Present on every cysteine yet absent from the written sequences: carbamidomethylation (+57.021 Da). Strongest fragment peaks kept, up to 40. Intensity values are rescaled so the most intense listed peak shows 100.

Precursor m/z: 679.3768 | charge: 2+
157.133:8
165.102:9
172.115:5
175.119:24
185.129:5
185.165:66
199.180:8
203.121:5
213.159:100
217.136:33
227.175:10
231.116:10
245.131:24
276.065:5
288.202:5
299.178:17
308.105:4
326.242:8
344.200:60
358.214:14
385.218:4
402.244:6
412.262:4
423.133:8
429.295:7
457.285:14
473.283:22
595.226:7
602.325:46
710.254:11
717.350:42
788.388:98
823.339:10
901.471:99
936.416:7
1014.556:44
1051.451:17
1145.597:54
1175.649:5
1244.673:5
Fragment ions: internal LA-CO = 157.133; y1 = 175.119; internal LA = 185.129; a2 = 185.165; internal LL-CO = 199.180; internal VM-CO = 203.121; b2 = 213.159; internal ML-CO = 217.136; internal LL = 227.175; internal VM = 231.116; internal ML = 245.131; y2 = 288.202; b3 = 344.200; internal MLL = 358.214; y3-NH3 = 385.218; y3 = 402.244; b4 = 457.285; y4 = 473.283; y5 = 602.325; y6 = 717.350; y7 = 788.388; y8 = 901.471; y9 = 1014.556; y10 = 1145.597; y11 = 1244.673
Peptide: IVMLLADEANIR
Assignment confidence: high
Modifications: none; Monoisotopic mass: 1356.7435 Da; Cleavages seen: 11 of 11; Residues the ladder does not order: none

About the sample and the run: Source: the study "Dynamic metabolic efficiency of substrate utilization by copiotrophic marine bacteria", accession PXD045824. Species listed for the study: Alteromonas macleodii and Ruegeria pomeroyi DSS-3. Sample conditions: strain: DSS-3; material: cells; medium: acetate. Protein cleavage by trypsin. Instrument | Orbitrap Fusion.